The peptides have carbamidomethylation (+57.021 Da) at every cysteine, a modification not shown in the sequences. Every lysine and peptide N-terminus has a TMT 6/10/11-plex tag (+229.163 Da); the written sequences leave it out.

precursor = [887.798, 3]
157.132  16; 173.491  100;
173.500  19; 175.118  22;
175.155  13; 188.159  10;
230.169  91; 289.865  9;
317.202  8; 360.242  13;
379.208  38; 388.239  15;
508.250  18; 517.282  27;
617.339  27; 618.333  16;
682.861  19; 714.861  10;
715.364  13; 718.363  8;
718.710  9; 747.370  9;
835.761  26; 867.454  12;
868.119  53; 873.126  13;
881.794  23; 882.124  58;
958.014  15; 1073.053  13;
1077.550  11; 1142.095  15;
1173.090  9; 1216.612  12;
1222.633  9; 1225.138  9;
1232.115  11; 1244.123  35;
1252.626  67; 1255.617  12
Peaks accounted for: y1 (175.118), y3 (379.208), y4 (508.250), y10++ (714.861), y12++ (958.014), y14++ (1073.053), y16++ (1173.090), b1 (317.202), b2 (388.239), b3 (517.282), b4 (618.333), b5 (747.370), b7++ (617.339), b8++ (682.861), b14++ (1142.095), a2 (360.242), p-H2O+++ (881.794), p-NH3+++ (882.124), cleaved tag (230.169), y10++ isotope (715.364)
Peptide call: SAETEKEMATMKEEFGR [confident]
Monoisotopic mass: 2660.3758 Da; Intensity explained: 50%; Backbone bonds with an ion: 10 of 16; Neutral mass: 2660.372 Da

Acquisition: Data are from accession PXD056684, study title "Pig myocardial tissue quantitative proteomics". In terms of species, the sample is from Sus scrofa domesticus. Sample details: strain: Large White; material: myocardial tissue. Cleaved with trypsin. Data were collected with HCD fragmentation on Orbitrap Fusion.